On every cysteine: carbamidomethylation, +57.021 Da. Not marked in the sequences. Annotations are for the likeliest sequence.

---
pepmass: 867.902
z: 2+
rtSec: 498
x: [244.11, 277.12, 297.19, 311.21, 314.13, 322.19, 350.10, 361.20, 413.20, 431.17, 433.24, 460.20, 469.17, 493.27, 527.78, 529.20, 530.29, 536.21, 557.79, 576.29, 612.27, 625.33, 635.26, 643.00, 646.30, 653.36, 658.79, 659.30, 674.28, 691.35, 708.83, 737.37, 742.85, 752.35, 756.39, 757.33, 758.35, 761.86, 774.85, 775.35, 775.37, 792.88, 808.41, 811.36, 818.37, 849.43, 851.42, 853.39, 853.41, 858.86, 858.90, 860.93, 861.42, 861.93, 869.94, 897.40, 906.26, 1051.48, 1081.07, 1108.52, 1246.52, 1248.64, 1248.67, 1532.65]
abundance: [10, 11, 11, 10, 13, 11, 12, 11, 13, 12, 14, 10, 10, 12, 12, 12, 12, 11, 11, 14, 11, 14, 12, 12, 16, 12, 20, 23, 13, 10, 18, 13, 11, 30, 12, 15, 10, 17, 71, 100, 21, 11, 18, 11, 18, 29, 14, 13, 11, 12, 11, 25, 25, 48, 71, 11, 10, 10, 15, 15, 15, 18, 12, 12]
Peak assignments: 361.20 = y3; 691.35 = y6; 849.43 = y8; 774.85 = y14++; 818.37 = y15++; 413.20 = b4; 757.33 = b7; 1246.52 = b12; 775.37 = y7-NH3; 742.85 = b14-H2O++; 792.88 = b15-NH3++; 858.90 = precursor-H2O++
Interpretation: VSPESQEEGTSDKKVD, 99%
Modified residues: none | Formula: C70H115N19O32 | Calculated mass: 1733.7956 Da | Cleavages seen: 8 of 15 | Organism: Mus musculus | Order taken from the database: P3-E4, S5-E7, G9-T10, S11-D12, K14-D16

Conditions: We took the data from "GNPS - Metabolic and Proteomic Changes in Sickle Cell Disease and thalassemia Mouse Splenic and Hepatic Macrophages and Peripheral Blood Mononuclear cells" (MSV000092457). Taxonomy: Mus musculus. Digested with trypsin. The instrument was timsTOF Pro 2.